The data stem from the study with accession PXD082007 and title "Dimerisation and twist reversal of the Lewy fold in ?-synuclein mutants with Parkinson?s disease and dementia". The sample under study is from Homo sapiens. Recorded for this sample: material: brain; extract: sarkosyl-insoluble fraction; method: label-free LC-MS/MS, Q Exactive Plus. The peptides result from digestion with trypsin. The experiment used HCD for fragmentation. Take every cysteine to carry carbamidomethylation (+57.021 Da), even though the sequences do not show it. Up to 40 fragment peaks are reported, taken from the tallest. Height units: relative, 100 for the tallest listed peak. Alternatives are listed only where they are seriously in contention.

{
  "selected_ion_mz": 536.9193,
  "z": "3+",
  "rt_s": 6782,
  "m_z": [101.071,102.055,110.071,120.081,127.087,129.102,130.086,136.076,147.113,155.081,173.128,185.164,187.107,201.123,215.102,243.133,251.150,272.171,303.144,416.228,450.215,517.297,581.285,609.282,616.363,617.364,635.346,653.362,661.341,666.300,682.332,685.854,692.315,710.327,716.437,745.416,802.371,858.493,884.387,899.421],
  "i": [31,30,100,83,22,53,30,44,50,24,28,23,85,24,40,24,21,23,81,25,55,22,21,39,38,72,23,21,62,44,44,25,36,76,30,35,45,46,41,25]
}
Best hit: TYRGMTPGEAEIHF
P(correct): 0.90
Modifications: none | Elemental formula: C71H105N19O22S | Bond coverage: 5 of 13 | Protein match: Band 4.1-like protein 1 (EPB41L1, Q9H4G0) | Protein positions: 260-273 | Peptide ends: one end was not made by the enzyme | Order not shown by the fragments: T1-M5, G8-E11, H13-F14
Fragment annotation: y2 (303.144); y3 (416.228); y7 (802.371); y8 (899.421); y8++ (450.215); b5 (609.282); b6 (710.327); b6-H2O (692.315); a5 (581.285); a6 (682.332); imm E (102.055); imm H (110.071); imm F (120.081); imm Y (136.076)